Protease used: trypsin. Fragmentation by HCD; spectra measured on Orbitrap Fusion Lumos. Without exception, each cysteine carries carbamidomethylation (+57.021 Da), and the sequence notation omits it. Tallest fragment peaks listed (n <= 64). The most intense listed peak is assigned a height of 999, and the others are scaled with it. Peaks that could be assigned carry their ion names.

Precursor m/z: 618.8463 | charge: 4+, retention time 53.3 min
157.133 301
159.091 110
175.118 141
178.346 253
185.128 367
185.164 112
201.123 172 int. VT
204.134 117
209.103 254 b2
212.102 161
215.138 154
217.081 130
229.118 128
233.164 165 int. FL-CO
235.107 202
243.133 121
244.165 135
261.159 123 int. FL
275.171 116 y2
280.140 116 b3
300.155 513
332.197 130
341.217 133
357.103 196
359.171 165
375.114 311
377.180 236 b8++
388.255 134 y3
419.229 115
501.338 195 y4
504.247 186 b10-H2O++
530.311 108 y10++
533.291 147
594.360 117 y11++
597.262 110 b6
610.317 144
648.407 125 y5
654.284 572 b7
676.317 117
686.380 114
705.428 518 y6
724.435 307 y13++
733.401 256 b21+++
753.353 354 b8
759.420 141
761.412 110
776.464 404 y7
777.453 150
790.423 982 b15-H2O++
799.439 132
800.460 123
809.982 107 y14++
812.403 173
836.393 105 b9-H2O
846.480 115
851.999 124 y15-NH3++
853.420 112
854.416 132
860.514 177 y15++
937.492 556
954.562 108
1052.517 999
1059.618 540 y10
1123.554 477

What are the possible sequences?
* AHASTEGVTK(carb)FLKPSVAGFLLQK | probable

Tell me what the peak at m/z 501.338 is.
m/z 501.338 represents y4, namely the last 4 residues (LLQK), charge 1+.

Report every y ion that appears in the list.
y2, y3, y4, y5, y6, y7, y10, y11, y13, y14 and y15.